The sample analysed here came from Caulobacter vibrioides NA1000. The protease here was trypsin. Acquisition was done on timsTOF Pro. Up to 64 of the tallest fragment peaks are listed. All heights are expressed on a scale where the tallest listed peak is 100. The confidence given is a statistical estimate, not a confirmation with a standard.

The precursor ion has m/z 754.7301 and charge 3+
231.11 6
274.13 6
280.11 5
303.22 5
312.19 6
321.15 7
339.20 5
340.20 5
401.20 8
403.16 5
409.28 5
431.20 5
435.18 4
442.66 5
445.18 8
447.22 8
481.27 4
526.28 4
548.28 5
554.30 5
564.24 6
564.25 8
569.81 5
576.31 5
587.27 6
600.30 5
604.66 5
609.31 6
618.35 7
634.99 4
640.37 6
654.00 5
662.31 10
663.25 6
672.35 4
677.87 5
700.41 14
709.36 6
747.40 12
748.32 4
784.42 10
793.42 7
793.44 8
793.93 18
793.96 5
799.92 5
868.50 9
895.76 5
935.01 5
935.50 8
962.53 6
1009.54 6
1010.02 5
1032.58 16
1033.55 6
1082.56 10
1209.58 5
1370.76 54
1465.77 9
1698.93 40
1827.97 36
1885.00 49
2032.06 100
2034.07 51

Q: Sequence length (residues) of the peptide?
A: Residues: 20.

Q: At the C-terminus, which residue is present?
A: It is arginine (R).

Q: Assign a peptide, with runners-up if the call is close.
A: VMFGEITNPQLATITDLDKR (prob. 0.99)

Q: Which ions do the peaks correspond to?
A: 303.22 = y2; 747.40 = y6; 481.27 = y8^2+; 1032.58 = y9; 1370.76 = y12; 793.44 = y14^2+; 1698.93 = y15; 1827.97 = y16; 1885.00 = y17; 2032.06 = y18; 564.25 = b5; 784.42 = y14-H2O^2+; 339.20 = PQL internal

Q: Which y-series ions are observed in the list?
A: y2, y6, y8, y9, y12, y14, y15, y16, y17 and y18.

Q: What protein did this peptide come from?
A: NADH-quinone oxidoreductase chain M (nuoM, A0A0H3C7Z6), residues 438 to 457.